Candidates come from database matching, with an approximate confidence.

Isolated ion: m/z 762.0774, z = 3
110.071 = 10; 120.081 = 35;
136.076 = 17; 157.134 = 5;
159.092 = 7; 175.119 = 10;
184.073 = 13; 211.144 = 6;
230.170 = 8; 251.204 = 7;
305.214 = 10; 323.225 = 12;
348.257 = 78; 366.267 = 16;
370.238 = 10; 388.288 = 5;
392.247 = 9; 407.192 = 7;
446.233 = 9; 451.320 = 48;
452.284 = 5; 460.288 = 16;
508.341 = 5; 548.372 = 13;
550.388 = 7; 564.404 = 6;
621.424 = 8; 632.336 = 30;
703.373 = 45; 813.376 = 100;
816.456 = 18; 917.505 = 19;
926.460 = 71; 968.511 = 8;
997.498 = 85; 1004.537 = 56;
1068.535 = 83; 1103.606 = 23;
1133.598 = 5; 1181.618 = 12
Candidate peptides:
#1 [TMTpro]-FMDDIAALVSTIAGDVVSR, confident, 99%
PTMs: a TMTpro tag on the N-terminus; Chemical formula: C94[13C]7H167N23[15N]2O32S; Theoretical neutral mass: 2283.2105 Da; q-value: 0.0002
Interpreted peaks:
m/z 120.081: immonium F
m/z 175.119: y(1)
m/z 305.214: tag ion
m/z 452.284: b(1)
m/z 460.288: y(4)
m/z 632.336: y(6)
m/z 703.373: y(7)
m/z 813.376: b(4)
m/z 816.456: y(8)
m/z 917.505: y(9)
m/z 926.460: b(5)
m/z 997.498: b(6)
m/z 1004.537: y(10)
m/z 1068.535: b(7)
m/z 1103.606: y(11)
m/z 1181.618: b(8)

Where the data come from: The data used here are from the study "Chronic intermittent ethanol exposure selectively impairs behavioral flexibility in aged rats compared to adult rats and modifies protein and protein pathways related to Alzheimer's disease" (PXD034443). The sample material stems from Rattus norvegicus. The proteins were cleaved with trypsin. The instrument in this experiment was Q Exactive HF.